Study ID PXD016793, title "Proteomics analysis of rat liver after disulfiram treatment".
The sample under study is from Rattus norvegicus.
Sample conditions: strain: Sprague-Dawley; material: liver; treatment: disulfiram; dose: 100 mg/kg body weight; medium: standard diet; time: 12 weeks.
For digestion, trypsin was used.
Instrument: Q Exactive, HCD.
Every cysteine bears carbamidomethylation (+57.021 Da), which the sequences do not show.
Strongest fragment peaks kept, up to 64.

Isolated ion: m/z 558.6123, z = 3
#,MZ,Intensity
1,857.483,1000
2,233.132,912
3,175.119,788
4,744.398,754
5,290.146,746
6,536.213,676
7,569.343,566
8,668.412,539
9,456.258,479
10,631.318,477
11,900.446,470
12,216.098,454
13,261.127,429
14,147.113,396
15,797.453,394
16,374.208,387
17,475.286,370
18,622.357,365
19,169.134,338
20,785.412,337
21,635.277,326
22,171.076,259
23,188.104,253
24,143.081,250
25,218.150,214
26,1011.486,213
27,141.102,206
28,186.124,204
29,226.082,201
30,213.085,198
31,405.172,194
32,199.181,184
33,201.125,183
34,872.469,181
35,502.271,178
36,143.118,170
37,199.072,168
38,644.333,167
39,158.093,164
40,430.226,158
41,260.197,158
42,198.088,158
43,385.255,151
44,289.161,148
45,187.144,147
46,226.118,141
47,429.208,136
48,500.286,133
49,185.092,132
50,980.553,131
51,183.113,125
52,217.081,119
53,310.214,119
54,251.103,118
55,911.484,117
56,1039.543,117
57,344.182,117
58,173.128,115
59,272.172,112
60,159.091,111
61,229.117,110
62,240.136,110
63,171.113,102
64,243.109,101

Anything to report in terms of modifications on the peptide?
Yes, the peptide has deamidation on N13.

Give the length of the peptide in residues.
14 amino acid residues.

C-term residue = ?
Arginine [R].

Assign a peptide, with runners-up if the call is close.
  IRADIVENQVMDN[+0.9840]R (0.99)

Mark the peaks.
175.119 y1 | 290.146 y2 | 405.172 y3 | 536.213 y4 | 635.277 y5 | 456.258 b4 | 569.343 b5 | 668.412 b6 | 797.453 b7 | 911.484 b8 | 1039.543 b9 | 158.093 y1-NH3

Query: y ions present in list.
y1, y2, y3, y4 and y5.

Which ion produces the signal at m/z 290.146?
Ion: y2. m/z: 290.146. Corresponds to the last 2 residues (NR), charge 1+.